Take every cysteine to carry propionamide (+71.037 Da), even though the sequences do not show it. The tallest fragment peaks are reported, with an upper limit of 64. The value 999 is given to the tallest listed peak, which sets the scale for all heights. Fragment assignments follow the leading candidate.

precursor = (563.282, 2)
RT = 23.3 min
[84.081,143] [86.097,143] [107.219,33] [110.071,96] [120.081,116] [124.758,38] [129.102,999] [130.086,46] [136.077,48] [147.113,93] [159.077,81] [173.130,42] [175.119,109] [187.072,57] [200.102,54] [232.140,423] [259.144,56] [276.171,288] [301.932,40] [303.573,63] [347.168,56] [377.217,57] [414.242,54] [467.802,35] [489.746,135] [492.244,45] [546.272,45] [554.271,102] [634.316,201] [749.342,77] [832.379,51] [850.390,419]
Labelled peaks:
- immonium K-NH3, 84.08
- immonium L/I, 86.10
- immonium F, 120.08
- y1, 175.12
- y2, 232.14
- b2-NH3, 259.14
- b2, 276.17
- y3, 347.17
- b3, 377.22
- y9²⁺, 489.75
- b4, 492.24
- p-H2O²⁺, 554.27
- y6, 634.32
- y7, 749.34
- y8-H2O, 832.38
- y8, 850.39
ID: FKTDSSIN[Deamidated]GR (99%)
Mods: deamidation on N8
Formula: C47H76N14O18
Calculated mass: 1124.5462 Da
Cleavages seen: 7 of 9
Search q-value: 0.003

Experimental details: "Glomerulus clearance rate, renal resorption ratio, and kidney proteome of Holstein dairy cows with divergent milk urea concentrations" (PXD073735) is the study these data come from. The sample originates from Bos taurus. Sample conditions: strain: German Holstein; material: kidney cortex and medulla; medium: total mixed ration, 15% crude protein. Digest: trypsin. Which instrument? Q Exactive HF.